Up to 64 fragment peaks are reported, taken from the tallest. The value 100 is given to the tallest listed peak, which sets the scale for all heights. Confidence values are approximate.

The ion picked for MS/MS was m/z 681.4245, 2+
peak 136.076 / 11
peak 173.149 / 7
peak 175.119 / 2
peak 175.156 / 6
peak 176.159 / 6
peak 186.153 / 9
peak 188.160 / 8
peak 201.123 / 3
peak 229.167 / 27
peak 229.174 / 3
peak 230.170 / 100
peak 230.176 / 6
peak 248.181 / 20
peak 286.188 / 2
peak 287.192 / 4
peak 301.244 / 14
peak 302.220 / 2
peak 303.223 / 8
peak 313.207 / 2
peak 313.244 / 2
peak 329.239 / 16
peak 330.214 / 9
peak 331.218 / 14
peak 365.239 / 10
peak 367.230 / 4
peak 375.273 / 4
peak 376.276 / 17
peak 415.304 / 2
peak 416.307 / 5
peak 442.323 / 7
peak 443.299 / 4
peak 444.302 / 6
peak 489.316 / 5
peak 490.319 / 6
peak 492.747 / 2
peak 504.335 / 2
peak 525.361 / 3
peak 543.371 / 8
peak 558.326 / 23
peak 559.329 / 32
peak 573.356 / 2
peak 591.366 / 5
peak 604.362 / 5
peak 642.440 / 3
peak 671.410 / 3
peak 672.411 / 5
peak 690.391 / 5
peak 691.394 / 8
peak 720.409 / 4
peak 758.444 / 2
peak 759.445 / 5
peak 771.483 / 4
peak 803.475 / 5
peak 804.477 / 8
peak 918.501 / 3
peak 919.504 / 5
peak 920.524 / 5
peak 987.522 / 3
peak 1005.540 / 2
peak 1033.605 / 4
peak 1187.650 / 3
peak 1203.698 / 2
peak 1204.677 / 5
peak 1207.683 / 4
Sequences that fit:
  (+229.16)-VITVESQK(+229.16), 99%
Error: +0.9 ppm | Intensity explained: 37% | Bond coverage: 7 of 7 | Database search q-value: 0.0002 | Observed mass: 1360.834 Da | Residues whose order the peaks leave open: none
Ions assigned: 230.170 is intact tag, 301.244 is a1, 329.239 is b1, 376.276 is y1, 442.323 is b2, 504.335 is y2, 525.361 is b3-18, 543.371 is b3, 573.356 is y3-18, 591.366 is y3, 642.440 is b4, 720.409 is y4, 771.483 is b5, 920.524 is y6, 1033.605 is y7
Probable co-eluting peptide: (+229.16)-TIDLSNNK(+229.16) (2+), giving 444.302 is b2, 490.319 is y2, 559.329 is b3, 604.362 is y3, 672.411 is b4, 691.394 is y4, 759.445 is b5, 804.477 is y5, 919.504 is y6

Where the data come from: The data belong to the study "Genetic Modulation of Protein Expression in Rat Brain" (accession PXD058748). Material from Rattus norvegicus was analysed. Digested with trypsin. Peptides were fragmented with HCD and the spectra were recorded on Orbitrap Fusion.